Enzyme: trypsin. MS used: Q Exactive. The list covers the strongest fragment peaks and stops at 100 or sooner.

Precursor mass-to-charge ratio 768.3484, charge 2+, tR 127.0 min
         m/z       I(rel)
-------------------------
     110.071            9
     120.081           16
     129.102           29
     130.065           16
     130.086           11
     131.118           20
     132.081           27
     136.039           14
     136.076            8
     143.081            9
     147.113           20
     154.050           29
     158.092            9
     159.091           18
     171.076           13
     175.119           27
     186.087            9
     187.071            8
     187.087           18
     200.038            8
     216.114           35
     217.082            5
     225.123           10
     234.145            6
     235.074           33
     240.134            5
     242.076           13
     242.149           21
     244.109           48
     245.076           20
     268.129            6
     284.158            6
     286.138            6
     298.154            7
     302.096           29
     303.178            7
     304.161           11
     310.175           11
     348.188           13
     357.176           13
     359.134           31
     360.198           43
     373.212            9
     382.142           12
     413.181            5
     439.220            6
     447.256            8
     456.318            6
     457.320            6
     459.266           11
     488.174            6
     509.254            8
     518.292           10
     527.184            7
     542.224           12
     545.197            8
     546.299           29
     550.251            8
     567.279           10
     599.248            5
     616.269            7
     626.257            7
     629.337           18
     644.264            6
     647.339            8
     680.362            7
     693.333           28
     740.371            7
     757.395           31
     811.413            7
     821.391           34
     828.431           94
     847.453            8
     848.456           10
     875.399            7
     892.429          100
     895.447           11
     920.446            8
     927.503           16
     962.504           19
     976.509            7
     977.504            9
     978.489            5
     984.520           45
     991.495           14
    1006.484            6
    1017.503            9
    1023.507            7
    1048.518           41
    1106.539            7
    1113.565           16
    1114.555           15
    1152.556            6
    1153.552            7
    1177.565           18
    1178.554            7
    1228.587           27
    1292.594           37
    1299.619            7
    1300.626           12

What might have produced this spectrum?
GWDEGVAQM(+15.99)SVGQR
Estimated probability: 0.99
Lower-ranked matches: none

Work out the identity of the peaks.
{"892.43": "y8", "828.43": "y8-CH4SO", "244.11": "b2", "984.52": "y10-CH4SO", "360.20": "y3", "1048.52": "y10", "1292.59": "y12", "216.11": "a2", "821.39": "y7", "359.13": "b3", "757.40": "y7-CH4SO", "546.30": "y5", "302.10": "int DEG", "693.33": "y6", "175.12": "y1", "1228.59": "y12-CH4SO", "629.34": "y6-CH4SO", "1177.57": "y11", "159.09": "imm(W)", "927.50": "y9-CH4SO", "1113.57": "y11-CH4SO", "991.50": "y9", "357.18": "int EGVA", "459.27": "y4", "158.09": "y1-NH3", "545.20": "b5", "527.18": "b5-H2O", "875.40": "y8-NH3", "616.27": "a6", "626.26": "b6-H2O", "303.18": "y2", "488.17": "b4", "268.13": "int EGV-H2O", "644.26": "b6", "286.14": "int EGV"}

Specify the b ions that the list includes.
b2, b3, b4, b5 and b6.